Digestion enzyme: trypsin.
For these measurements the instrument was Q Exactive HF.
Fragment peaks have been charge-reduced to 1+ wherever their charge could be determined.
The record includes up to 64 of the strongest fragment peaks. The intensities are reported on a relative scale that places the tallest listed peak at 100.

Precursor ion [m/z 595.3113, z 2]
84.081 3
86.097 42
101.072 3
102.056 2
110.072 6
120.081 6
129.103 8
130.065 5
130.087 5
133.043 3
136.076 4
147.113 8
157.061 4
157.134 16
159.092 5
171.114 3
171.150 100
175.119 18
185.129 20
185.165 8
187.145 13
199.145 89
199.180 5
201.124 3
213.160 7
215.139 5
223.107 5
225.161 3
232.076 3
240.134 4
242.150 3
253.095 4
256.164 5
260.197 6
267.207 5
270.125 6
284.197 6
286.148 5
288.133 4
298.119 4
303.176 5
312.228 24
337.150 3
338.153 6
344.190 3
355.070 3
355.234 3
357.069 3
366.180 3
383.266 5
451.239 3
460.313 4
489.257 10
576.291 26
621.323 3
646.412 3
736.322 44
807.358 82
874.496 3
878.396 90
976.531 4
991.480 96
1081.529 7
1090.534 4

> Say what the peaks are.
171.150 (a2) | 991.480 (y8) | 878.396 (y7) | 199.145 (b2) | 807.358 (y6) | 736.322 (y5) | 86.097 (Imm-L/I) | 576.291 (y4) | 312.228 (b3) | 185.129 (int LA) | 175.119 (y1) | 157.134 (int LA-CO) | 489.257 (y3) | 185.165 (int VL-CO) | 213.160 (int VL) | 284.197 (int VLA) | 383.266 (b4) | 159.092 (Imm-W) | 303.176 (y2) | 256.164 (int LAA) | 355.234 (int VLAA) | 101.072 (Imm-Q) | 133.043 (Imm-C(cam)) | 232.076 (int AC[+57.0215])

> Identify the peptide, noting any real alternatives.
1. VVLAAC[+57.0215]SWQR, probability 0.99

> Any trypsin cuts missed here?
None present.

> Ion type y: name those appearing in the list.
y1, y2, y3, y4, y5, y6, y7 and y8.

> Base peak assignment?
That's a2 at m/z 171.150, in other words the first 2 residues (VV), charge 1+, minus CO.

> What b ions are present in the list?
b2, b3 and b4.